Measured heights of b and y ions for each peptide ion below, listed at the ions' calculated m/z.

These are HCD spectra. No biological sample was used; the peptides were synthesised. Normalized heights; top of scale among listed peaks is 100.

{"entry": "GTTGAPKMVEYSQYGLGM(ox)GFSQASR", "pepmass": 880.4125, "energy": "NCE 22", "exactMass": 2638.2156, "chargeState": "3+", "peaks": [[175.119,11,"y(1)"],[262.151,20,"y(2)"],[333.188,9,"y(3)"],[461.247,12,"y(4)"],[478.716,9,"y(9)++"],[535.258,9,"y(10)++"],[548.279,42,"y(5)"],[563.769,30,"y(11)++"],[568.276,8,"b(11)++"],[645.301,40,"y(12)++"],[675.822,27,"b(13)++"],[695.347,8,"y(6)"],[752.369,66,"y(7)"],[752.846,14,"y(14)++"],[757.353,26,"b(14)++"],[785.864,32,"b(15)++"],[842.406,31,"b(16)++"],[870.917,69,"b(17)++"],[899.404,24,"y(8)"],[944.434,27,"b(18)++"],[956.425,94,"y(9)"],[972.945,10,"b(19)++"],[1046.479,43,"b(20)++"],[1069.510,24,"y(10)"],[1126.527,100,"y(20)++"],[1126.531,100,"y(11)"],[1135.545,12,"b(11)"],[1154.025,10,"b(22)++"],[1189.543,14,"b(23)++"],[1233.059,10,"b(24)++"],[1289.594,25,"y(12)"],[1350.636,12,"b(13)"],[1513.699,12,"b(14)"]]}

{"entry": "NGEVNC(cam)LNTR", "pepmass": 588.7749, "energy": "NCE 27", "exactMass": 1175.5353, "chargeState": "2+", "peaks": [[172.072,35,"b(2)"],[175.119,4,"y(1)"],[276.167,10,"y(2)"],[301.114,71,"b(3)"],[332.166,1,"y(5)++"],[389.187,6,"y(6)++"],[390.210,22,"y(3)"],[400.183,14,"b(4)"],[438.721,7,"y(7)++"],[503.294,19,"y(4)"],[514.226,4,"b(5)"],[531.753,4,"y(9)++"],[663.324,31,"y(5)"],[674.256,2,"b(6)"],[777.367,100,"y(6)"],[787.340,1,"b(7)"],[876.436,73,"y(7)"],[901.383,1,"b(8)"],[1002.431,1,"b(9)"],[1005.478,10,"y(8)"],[1062.500,3,"y(9)"]]}

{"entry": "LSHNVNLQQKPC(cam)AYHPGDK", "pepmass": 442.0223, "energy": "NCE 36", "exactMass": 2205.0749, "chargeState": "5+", "peaks": [[147.113,39,"y(1)"],[201.123,11,"b(2)"],[208.611,13,"y(4)++"],[319.161,24,"y(3)"],[338.182,13,"b(3)"],[416.214,100,"y(4)"],[452.225,16,"b(4)"],[522.732,19,"y(9)++"],[551.294,16,"b(5)"],[553.273,12,"y(5)"],[665.337,6,"b(6)"],[716.336,5,"y(6)"],[787.373,12,"y(7)"],[947.404,13,"y(8)"],[1044.457,20,"y(9)"]]}

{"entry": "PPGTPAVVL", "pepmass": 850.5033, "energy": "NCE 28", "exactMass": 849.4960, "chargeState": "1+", "peaks": [[195.113,3,"b(2)"],[231.170,2,"y(2)"],[252.134,5,"b(3)"],[330.239,2,"y(3)"],[353.182,95,"b(4)"],[450.235,2,"b(5)"],[498.329,54,"y(5)"],[521.272,35,"b(6)"],[599.376,4,"y(6)"],[620.340,100,"b(7)"],[656.398,3,"y(7)"],[719.409,94,"b(8)"],[753.451,49,"y(8)"]]}

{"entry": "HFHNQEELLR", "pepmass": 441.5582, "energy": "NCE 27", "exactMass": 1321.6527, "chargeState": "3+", "peaks": [[175.119,35,"y(1)"],[201.147,3,"y(3)++"],[211.600,15,"b(3)++"],[268.622,48,"b(4)++"],[285.135,34,"b(2)"],[288.203,37,"y(2)"],[332.651,72,"b(5)++"],[394.219,3,"y(6)++"],[397.172,41,"b(6)++"],[401.287,60,"y(3)"],[422.194,30,"b(3)"],[451.241,3,"y(7)++"],[461.694,25,"b(7)++"],[518.236,6,"b(8)++"],[519.770,7,"y(8)++"],[530.330,100,"y(4)"],[536.236,20,"b(4)"],[593.304,17,"y(9)++"],[659.372,92,"y(5)"],[664.295,7,"b(5)"],[787.431,19,"y(6)"],[793.338,3,"b(6)"],[901.474,10,"y(7)"],[922.380,3,"b(7)"],[1035.464,1,"b(8)"]]}

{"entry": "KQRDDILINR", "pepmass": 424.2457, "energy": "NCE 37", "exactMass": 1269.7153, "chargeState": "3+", "peaks": [[175.119,59,"y(1)"],[207.135,1,"b(3)++"],[264.648,3,"b(4)++"],[289.162,36,"y(2)"],[322.162,35,"b(5)++"],[378.704,6,"b(6)++"],[402.246,100,"y(3)"],[413.262,1,"b(3)"],[435.246,1,"b(7)++"],[507.788,8,"y(8)++"],[515.330,78,"y(4)"],[528.289,4,"b(4)"],[571.817,53,"y(9)++"],[628.414,28,"y(5)"],[643.316,45,"b(5)"],[743.441,9,"y(6)"],[756.400,11,"b(6)"],[858.468,8,"y(7)"],[869.484,4,"b(7)"]]}

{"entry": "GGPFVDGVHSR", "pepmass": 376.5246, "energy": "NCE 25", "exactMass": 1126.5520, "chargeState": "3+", "peaks": [[115.050,15,"b(2)"],[175.119,9,"y(1)"],[200.109,32,"y(3)++"],[212.103,9,"b(3)"],[249.643,3,"y(4)++"],[262.151,25,"y(2)"],[278.154,38,"y(5)++"],[335.667,44,"y(6)++"],[385.201,88,"y(7)++"],[399.210,49,"y(3)"],[458.735,97,"y(8)++"],[498.278,6,"y(4)"],[507.262,27,"y(9)++"],[555.300,37,"y(5)"],[670.327,100,"y(6)"],[769.395,26,"y(7)"],[916.464,8,"y(8)"]]}

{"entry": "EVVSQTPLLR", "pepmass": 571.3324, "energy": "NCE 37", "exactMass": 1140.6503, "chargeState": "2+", "peaks": [[175.119,17,"y(1)"],[229.118,37,"b(2)"],[288.203,4,"y(2)"],[300.197,1,"y(5)++"],[328.187,3,"b(3)"],[401.287,2,"y(3)"],[415.219,1,"b(4)"],[498.340,47,"y(4)"],[599.388,38,"y(5)"],[727.446,24,"y(6)"],[814.478,100,"y(7)"],[913.547,61,"y(8)"]]}

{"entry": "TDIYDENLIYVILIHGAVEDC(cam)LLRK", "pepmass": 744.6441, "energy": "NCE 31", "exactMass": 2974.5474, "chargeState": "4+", "peaks": [[147.113,4,"y(1)"],[217.082,58,"b(2)"],[303.214,3,"y(2)"],[330.166,33,"b(3)"],[345.210,4,"y(5)++"],[402.723,2,"y(6)++"],[416.298,2,"y(3)"],[433.228,2,"y(11)+++"],[467.245,1,"y(7)++"],[493.229,5,"b(4)"],[529.382,2,"y(4)"],[546.312,2,"y(14)+++"],[579.334,2,"y(15)+++"],[580.808,5,"y(10)++"],[608.256,5,"b(5)"],[633.689,5,"y(16)+++"],[649.338,31,"y(11)++"],[671.384,2,"y(17)+++"],[689.413,8,"y(5)"],[705.880,21,"y(12)++"],[709.078,2,"y(18)+++"],[737.299,2,"b(6)"],[762.422,28,"y(13)++"],[804.440,8,"y(6)"],[818.964,38,"y(14)++"],[828.449,2,"y(21)+++"],[851.342,9,"b(7)"],[868.498,32,"y(15)++"],[882.804,4,"y(22)+++"],[933.482,6,"y(7)"],[950.030,100,"y(16)++"],[964.426,9,"b(8)"],[1006.572,52,"y(17)++"],[1032.551,5,"y(8)"],[1063.114,9,"y(18)++"],[1077.510,3,"b(9)"],[1120.135,6,"y(19)++"],[1160.609,14,"y(10)"],[1184.656,5,"y(20)++"],[1242.170,8,"y(21)++"],[1297.668,13,"y(11)"],[1410.752,4,"y(12)"]]}

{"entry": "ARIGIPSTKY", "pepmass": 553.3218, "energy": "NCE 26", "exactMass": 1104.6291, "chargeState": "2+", "peaks": [[182.081,9,"y(1)"],[228.146,3,"b(2)"],[304.698,2,"b(6)++"],[310.176,25,"y(2)"],[398.251,2,"b(4)"],[398.737,2,"b(8)++"],[411.224,5,"y(3)"],[462.785,18,"b(9)++"],[498.256,3,"y(4)"],[511.335,81,"b(5)"],[595.309,31,"y(5)"],[608.388,4,"b(6)"],[695.420,32,"b(7)"],[796.468,100,"b(8)"],[878.498,4,"y(8)"],[924.562,13,"b(9)"]]}